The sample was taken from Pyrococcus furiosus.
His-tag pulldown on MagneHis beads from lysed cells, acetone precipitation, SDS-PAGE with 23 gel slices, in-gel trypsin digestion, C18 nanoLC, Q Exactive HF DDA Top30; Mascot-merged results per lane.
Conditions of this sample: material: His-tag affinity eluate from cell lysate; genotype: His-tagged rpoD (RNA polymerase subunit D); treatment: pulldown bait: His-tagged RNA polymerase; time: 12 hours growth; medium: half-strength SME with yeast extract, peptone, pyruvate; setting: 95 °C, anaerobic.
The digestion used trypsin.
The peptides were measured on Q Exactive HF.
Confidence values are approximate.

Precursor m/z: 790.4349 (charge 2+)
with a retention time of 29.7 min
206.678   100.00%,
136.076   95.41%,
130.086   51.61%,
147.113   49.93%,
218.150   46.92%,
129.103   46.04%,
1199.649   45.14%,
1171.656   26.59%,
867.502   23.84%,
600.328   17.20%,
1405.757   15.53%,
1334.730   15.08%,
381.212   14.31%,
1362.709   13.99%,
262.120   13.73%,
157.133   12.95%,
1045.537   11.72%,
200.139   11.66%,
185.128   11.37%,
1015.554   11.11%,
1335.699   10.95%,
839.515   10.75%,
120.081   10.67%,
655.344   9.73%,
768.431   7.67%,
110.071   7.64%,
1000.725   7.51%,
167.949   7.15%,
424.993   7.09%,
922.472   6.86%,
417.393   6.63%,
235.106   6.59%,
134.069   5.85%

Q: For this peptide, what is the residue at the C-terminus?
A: The residue is lysine (K).

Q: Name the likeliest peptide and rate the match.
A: LAEGQRLVFNAYAK [high]

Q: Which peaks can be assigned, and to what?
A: immonium F (120.081) | y1-H2O (129.103) | y1-NH3 (130.086) | immonium Y (136.076) | y1 (147.113) | a2 (157.133) | b2 (185.128) | y2-H2O (200.139) | y2 (218.150) | internal AY (235.106) | internal FN (262.120) | y3 (381.212) | b11^2+ (600.328) | b6 (655.344) | b7 (768.431) | b8 (867.502) | a11 (1171.656) | b11 (1199.649) | b12 (1362.709)

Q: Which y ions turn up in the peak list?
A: y1, y2 and y3.

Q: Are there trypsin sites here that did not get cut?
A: No cut occurred after R6, so the count is 1.